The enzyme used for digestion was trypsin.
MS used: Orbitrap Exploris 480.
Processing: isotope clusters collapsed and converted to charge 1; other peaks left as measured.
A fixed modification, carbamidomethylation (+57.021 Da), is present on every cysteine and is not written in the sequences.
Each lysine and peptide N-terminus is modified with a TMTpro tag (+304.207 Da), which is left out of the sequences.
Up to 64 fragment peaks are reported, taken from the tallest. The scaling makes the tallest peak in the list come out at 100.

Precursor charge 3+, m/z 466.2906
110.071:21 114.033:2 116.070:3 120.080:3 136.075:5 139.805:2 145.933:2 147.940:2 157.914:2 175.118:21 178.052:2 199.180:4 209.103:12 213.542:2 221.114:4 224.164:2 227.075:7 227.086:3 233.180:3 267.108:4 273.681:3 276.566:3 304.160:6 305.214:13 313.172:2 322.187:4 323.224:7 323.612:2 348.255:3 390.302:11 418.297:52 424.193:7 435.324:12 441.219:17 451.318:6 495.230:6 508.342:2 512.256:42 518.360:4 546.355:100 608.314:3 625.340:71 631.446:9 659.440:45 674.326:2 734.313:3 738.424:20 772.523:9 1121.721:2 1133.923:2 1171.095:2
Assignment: LQIILAHER
Probability: 99%
Other possibilities: none
Mods: only the fixed ones
Chemical formula: C57[13C]7H110N16[15N]2O16
Monoisotopic mass: 1395.8523 Da
Mass error: -1.6 ppm
Backbone bonds with an ion: 8 of 8
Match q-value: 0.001
Observed mass: 1395.850 Da
Order not fixed by the main ion series: none
Matched peaks: y1 at 175.12, y2 at 304.16, y3 at 441.22, y3^2+ at 221.11, y4 at 512.26, y5 at 625.34, y5^2+ at 313.17, y6 at 738.42, b1 at 418.30, b2 at 546.36, b3 at 659.44, b4 at 772.52, y3-NH3 at 424.19, y4-NH3 at 495.23, y5-NH3 at 608.31, a1 at 390.30, a2 at 518.36, a3 at 631.45, internal-AH at 209.10, internal-HE at 267.11, internal-LAH at 322.19, imm H at 110.07, tag ion at 305.21